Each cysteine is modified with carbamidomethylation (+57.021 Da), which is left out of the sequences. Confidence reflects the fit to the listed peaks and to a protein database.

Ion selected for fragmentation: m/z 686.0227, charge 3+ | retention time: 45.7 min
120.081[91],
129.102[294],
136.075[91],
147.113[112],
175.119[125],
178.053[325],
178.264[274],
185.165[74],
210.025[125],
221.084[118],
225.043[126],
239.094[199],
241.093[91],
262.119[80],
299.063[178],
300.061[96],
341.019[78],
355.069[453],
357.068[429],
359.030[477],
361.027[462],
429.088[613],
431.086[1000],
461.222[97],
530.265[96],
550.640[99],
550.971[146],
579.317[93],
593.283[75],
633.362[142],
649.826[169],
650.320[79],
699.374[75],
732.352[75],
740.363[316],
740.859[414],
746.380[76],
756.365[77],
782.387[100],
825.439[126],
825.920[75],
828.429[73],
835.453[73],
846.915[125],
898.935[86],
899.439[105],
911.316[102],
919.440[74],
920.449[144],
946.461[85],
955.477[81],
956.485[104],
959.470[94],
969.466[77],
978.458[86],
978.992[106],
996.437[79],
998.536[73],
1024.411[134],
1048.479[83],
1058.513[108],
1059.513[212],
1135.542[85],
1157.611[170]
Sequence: VSEARPSTMVVEHPEFLK
Probability correct: 0.90
Modified residues: none
Elemental formula: C91H146N24O28S
Monoisotopic mass: 2055.0459 Da
Backbone bonds with an ion: 9 of 17
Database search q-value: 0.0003
Protein: Gelsolin (Gsn, P13020)
Protein positions: 42-59
Measured neutral mass: 2055.046 Da
Order not fixed by the main ion series: S2-A4, R5-T8, E12-H13, P14-F16
Identified fragments:
y1: 147.113
y5: 633.362
y8: 998.536
y14++: 835.453
y17++: 978.992
b8: 828.429
b9: 959.470
b10: 1058.513
b11: 1157.611
b16++: 898.935
b17++: 955.477
y1-H2O: 129.102
b17-H2O++: 946.461
immonium F: 120.081
b16++ isotope: 899.439

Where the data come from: The analysed material came from Mus musculus. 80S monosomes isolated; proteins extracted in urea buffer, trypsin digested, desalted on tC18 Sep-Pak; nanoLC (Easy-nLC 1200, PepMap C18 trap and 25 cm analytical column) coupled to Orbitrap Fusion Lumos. Recorded for this sample: material: kidney; time: adult; extract: 80S ribosome (monosome) proteins. The proteins were cleaved with trypsin. Instrument: Orbitrap Fusion Lumos; fragmentation: HCD.